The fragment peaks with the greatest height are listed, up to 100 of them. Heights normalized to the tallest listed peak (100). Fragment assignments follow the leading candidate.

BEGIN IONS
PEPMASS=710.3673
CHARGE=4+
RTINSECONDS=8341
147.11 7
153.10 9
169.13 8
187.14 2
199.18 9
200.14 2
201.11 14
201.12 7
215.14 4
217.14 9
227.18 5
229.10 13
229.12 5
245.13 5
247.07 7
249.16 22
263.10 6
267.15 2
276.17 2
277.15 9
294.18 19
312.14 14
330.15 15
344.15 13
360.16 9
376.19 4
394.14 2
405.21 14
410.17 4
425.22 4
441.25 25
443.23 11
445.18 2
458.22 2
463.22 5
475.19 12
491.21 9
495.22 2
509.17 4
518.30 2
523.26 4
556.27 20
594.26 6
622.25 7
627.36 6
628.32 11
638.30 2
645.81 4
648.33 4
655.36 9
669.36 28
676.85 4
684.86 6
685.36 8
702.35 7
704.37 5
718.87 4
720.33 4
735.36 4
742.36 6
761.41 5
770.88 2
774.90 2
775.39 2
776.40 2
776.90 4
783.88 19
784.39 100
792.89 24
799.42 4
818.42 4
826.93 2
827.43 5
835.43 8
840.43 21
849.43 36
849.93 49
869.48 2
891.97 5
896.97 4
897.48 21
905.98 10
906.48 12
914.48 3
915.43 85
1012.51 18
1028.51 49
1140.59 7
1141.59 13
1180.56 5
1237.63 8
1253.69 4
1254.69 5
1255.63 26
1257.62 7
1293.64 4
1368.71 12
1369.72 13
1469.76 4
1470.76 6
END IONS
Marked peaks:
147.11  y1
187.14  internal TL-CO
199.18  internal LI-CO
201.11  internal PM-CO
201.12  internal ID-CO
215.14  internal TL
217.14  internal IM-CO
227.18  internal LI
229.10  internal PM
229.12  internal ID
245.13  internal IM
247.07  internal MD
249.16  a2
263.10  internal DF
276.17  y2-H2O
277.15  b2
294.18  y2
312.14  internal PMT-H2O
330.15  internal PMT
344.15  internal DID
360.16  internal IMD
376.19  internal IDF
405.21  b3
410.17  internal DFF
441.25  y3
443.23  internal PMTL
445.18  internal DPMT
458.22  y7++
475.19  internal MDID
491.21  internal DIDF
495.22  internal HEID
518.30  b4
523.26  internal IDFF
556.27  y4
627.36  a5
628.32  b10++
655.36  b5
669.36  y5
676.85  b11++
735.36  y12-NH3++
742.36  b12++
783.88  b13-H2O++
784.39  b6
792.89  b13++
840.43  b14-H2O++
849.43  b14++
849.93  y14++
869.48  a7
896.97  b15-H2O++
897.48  b7
905.98  b15++
906.48  b15++ iso1
915.43  y7
1012.51  b8
1028.51  y8
1140.59  b9
1141.59  y9
1237.63  b10-H2O
1254.69  y10
1255.63  b10
1469.76  y12-NH3
1470.76  y12-NH3 iso1
Putative IDs:
#1 YLQLHEIDKDPMTLIIMDIDFFK (0.99)
Modifications: none
Formula: C132H204N28O37S2
Precursor error: +0.6 ppm
Bonds covered: 20 of 22
Organism: Bdellovibrio bacteriovorus
Observed mass: 2837.440 Da
Order not shown by the fragments: Y1-L2, M17-D18

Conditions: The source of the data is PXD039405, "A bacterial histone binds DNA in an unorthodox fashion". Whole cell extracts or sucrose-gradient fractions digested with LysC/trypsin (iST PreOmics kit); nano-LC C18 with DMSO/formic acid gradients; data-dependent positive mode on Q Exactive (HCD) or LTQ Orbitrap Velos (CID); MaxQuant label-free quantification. Sample details: organism: Bdellovibrio bacteriovorus; material: cells; extract: whole cell extract; method: Q Exactive, HCD, 120 min gradient. Proteins were proteolysed with trypsin. Note that fragmentation was by HCD.